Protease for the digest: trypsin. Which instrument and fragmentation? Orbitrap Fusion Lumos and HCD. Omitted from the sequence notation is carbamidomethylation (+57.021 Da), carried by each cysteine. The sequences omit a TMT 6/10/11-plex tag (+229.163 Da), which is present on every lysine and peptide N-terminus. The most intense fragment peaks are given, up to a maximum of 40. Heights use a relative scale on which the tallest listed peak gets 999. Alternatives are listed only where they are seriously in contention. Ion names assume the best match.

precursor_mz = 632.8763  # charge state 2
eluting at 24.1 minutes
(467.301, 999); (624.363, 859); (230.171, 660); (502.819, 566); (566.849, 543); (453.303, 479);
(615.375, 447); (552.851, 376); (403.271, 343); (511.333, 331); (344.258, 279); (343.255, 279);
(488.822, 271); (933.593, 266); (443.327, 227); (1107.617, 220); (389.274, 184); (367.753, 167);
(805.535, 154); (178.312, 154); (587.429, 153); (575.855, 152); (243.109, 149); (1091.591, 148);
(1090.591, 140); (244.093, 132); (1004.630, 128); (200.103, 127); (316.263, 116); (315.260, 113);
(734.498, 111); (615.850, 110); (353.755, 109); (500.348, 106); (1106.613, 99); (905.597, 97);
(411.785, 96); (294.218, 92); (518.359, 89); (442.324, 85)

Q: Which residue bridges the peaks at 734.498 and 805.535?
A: The match is alanine (A): gap 71.037, residue mass 71.037.

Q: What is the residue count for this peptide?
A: 7 residues.

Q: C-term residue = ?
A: Asparagine [N].

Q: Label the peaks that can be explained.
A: 587.43 b1, 734.50 b2, 805.54 b3, 933.59 b4, 467.30 b4++, 1004.63 b5, 502.82 b5++, 566.85 b6++, 243.11 y2-H2O, 244.09 y2-NH3, 905.60 a4, 624.36 prec-NH3++, 230.17 whole tag

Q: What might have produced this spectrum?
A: KFAQAQN
Confidence: 0.98
Could also be: nothing close

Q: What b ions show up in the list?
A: b1, b2, b3, b4, b5 and b6.

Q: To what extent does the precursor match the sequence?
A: Error +3.1 ppm vs. calculated m/z 632.8743.

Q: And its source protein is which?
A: 3-ketoacyl-CoA thiolase 2, peroxisomal (PED1, Q56WD9), residues 185 to 191.